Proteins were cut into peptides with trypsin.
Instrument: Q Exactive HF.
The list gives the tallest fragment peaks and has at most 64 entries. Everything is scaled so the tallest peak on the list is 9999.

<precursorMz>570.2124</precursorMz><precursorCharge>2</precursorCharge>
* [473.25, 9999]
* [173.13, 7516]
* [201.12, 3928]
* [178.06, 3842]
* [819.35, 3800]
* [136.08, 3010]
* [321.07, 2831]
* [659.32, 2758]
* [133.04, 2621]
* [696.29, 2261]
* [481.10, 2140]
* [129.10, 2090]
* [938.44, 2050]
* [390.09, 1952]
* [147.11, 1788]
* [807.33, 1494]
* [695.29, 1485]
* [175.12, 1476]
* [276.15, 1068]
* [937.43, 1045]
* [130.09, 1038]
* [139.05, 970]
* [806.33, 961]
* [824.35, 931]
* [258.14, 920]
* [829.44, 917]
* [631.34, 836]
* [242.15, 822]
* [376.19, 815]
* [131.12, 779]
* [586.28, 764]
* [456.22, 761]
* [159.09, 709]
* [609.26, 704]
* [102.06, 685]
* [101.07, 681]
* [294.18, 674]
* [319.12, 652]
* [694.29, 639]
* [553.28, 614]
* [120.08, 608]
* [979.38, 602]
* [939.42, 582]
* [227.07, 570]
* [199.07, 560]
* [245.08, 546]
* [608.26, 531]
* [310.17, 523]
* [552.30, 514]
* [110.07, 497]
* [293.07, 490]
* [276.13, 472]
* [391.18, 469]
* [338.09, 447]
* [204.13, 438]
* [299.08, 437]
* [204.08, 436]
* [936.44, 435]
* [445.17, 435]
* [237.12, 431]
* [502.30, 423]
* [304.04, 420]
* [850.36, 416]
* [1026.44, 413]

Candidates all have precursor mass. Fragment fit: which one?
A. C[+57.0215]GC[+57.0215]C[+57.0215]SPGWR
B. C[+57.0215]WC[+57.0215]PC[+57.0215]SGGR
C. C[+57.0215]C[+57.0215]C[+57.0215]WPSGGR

C
Number of matched b and y ions: 3 for A, 3 for B and 9 for C.

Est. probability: 99%
Annotation: a1 (133.04) | imm(W) (159.09) | y1 (175.12) | y5++ (237.12) | a2 (293.07) | b2 (321.07) | y4 (376.19) | y5-NH3 (456.22) | y5 (473.25) | b3 (481.10) | y6 (659.32) | y7 (819.35) | y8 (979.38)